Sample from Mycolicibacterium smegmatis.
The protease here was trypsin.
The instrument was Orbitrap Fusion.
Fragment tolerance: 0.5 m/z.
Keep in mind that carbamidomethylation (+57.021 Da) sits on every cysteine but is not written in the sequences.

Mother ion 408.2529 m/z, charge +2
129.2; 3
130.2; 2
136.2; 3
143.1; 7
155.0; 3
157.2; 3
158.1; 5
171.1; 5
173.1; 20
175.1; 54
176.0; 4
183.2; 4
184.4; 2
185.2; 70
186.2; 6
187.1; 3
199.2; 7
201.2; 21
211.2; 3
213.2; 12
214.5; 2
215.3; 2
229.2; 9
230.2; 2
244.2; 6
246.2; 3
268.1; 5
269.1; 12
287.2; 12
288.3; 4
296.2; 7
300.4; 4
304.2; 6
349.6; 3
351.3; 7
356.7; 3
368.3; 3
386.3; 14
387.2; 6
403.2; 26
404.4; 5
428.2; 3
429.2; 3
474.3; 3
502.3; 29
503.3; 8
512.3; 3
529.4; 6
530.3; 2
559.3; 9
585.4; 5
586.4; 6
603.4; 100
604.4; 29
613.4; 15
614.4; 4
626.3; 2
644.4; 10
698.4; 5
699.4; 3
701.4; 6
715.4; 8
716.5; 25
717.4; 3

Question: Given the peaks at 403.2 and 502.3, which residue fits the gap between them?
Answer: The distance between the peaks is 99.1, which fits the residue mass of valine (V), 99.1.

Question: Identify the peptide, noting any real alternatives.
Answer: VLTVVER, probability 99%

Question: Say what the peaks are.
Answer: y1-NH3 158.1, y1 175.1, a2 185.2, b2 213.2, y2-NH3 287.2, b3-H2O 296.2, y2 304.2, y3-NH3 386.3, y3 403.2, y3 M+1 404.4, y4 502.3, y4 M+1 503.3, b5 512.3, y5-H2O 585.4, y5-NH3 586.4, y5 603.4, y5 M+1 604.4, a6 613.4, y6 716.5, y6 M+1 717.4

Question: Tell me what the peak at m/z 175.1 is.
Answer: That's y1 at m/z 175.1, in other words the last residue (R), charge 1+.